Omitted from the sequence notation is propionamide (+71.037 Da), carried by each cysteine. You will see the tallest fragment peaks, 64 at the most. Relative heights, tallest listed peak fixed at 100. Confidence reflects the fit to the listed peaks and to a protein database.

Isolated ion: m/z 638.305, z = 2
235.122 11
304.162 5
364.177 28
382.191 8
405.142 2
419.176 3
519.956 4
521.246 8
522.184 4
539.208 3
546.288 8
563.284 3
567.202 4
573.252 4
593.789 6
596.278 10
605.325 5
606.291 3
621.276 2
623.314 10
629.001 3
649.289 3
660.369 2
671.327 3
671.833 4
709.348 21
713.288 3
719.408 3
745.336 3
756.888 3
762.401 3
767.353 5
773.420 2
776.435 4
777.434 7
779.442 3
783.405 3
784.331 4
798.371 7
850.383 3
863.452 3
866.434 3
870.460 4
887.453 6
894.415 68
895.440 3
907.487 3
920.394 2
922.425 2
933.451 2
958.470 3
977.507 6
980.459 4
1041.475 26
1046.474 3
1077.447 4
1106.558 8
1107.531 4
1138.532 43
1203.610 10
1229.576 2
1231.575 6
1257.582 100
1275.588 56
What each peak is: 623.314 [y5]; 894.415 [y7]; 1041.475 [y8]; 521.246 [y8^2]; 1138.532 [y9]; 235.122 [b2]; 382.191 [b3]; 606.291 [y5-NH3]; 364.177 [b3-H2O]; 920.394 [b8-H2O]; 1275.588 [parent]; 419.176 [int. FPC]
Sequence: HPFPCPTSYR
Posterior probability: 90%
Other contenders: n/a
Intensity explained: 45%
Bonds covered: 4 of 9
Protein match: NADPH--cytochrome P450 reductase (POR, P16435)
Location: 359-368
Protein's organism: Homo sapiens
Measured neutral mass: 1274.595 Da
Order taken from the database: P4-C5, P6-R10

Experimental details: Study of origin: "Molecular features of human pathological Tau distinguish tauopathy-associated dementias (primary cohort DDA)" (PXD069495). The sample was taken from Homo sapiens. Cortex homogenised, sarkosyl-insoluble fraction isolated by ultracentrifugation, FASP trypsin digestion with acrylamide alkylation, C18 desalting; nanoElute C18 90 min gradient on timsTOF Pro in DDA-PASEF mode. Experimental condition: material: cerebral cortex; clinical group: chronic traumatic encephalopathy; extract: sarkosyl-insoluble fraction. The protease used was trypsin. Note that the instrument was timsTOF Pro.